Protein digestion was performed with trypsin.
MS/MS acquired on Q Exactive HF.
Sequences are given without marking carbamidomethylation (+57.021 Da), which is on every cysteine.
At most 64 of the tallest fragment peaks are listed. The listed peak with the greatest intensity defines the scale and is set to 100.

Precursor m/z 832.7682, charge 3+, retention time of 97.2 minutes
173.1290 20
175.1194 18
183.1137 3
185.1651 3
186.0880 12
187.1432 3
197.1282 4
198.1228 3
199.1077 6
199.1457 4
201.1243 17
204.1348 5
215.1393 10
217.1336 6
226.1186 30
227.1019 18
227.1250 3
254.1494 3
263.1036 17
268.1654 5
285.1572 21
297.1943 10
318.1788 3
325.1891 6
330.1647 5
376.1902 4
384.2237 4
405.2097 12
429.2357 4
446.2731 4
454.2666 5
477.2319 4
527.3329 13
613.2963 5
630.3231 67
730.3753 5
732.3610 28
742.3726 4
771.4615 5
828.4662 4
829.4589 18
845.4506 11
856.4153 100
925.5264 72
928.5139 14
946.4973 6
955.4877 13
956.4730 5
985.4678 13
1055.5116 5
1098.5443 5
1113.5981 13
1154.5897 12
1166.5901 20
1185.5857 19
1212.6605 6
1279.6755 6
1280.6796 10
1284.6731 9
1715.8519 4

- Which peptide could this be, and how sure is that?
  FDITGPVVVGQVVSLEPEPQSNGK
ID confidence: almost certain, 99%
Also possible: n/a

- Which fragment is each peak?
  173.1290 (internal SL-CO), 183.1137 (internal SL-H2O), 186.0880 (internal GQ), 187.1432 (internal IT-CO), 197.1282 (internal PV), 198.1228 (internal PQ-CO), 199.1077 (internal EP-CO), 199.1457 (internal VV), 201.1243 (internal SL), 204.1348 (y2+), 215.1393 (internal IT), 226.1186 (internal PQ), 227.1019 (internal EP), 254.1494 (internal GPV), 263.1036 (b2+), 285.1572 (internal VGQ), 318.1788 (y3+), 330.1647 (internal DIT), 376.1902 (b3+), 384.2237 (internal VVGQ), 405.2097 (y4+), 429.2357 (internal VSLE), 477.2319 (b4+), 613.2963 (b6-H2O+), 630.3231 (y6+), 730.3753 (b7+), 829.4589 (b8+), 856.4153 (y8+), 928.5139 (b9+), 985.4678 (y9+), 1098.5443 (y10+), 1113.5981 (b11+), 1166.5901 (y23-NH3++), 1185.5857 (y11+), 1212.6605 (b12+)
Likely interfering peptide: NVKAENALDYVLGYTIGNDVTAR (3+), giving 175.1194 (y1+), 446.2731 (y4+), 732.3610 (y7+), 845.4506 (y8+), 946.4973 (y9+), 955.4877 (b9+), 1279.6755 (y12+)